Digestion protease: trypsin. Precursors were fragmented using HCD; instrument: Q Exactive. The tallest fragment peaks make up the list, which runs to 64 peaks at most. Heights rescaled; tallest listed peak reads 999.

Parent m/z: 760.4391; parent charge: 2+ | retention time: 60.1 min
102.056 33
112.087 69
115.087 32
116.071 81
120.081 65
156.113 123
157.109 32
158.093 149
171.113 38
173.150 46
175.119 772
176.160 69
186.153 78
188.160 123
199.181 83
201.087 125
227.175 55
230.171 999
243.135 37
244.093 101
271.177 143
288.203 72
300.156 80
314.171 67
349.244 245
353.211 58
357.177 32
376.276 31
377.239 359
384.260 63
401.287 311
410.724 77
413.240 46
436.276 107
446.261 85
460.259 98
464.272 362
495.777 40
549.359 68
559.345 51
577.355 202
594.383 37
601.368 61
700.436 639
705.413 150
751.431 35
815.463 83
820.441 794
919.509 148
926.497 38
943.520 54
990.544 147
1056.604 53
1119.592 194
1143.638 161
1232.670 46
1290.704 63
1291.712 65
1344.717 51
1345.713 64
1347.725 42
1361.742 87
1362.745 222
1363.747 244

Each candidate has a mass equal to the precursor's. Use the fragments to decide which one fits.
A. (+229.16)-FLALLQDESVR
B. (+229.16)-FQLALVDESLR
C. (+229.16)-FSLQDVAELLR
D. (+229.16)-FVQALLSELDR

(C)

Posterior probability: 99%
Marked peaks:
  175.119 y1 +R
  288.203 y2 +L
  401.287 y3 +L
  601.368 y5 +AE
  700.436 y6 +V
  815.463 y7 +D
  943.520 y8 +Q
  1056.604 y9 +L
  1143.638 y10 +S
  377.239 b1 +(+229.16)-F
  464.272 b2 +S
  577.355 b3 +L
  705.413 b4 +Q
  820.441 b5 +D
  919.509 b6 +V
  990.544 b7 +A
  1119.592 b8 +E
  1232.670 b9 +L
  157.109 y1-18
  158.093 y1-17
  271.177 y2-17
  384.260 y3-17
  926.497 y8-17
  446.261 b2-18
  559.345 b3-18
  349.244 a1
  436.276 a2
  549.359 a3
  751.431 prec-18^2
  171.113 int VA
  199.181 int LL-28
  201.087 int AE
  227.175 int LL
  243.135 int EL
  244.093 int QD
  300.156 int VAE
  314.171 int AEL
  357.177 int LQD
  413.240 int VAEL
  102.056 imm(E)
  112.087 imm(R-17)
  120.081 imm(F)
  230.171 cleaved tag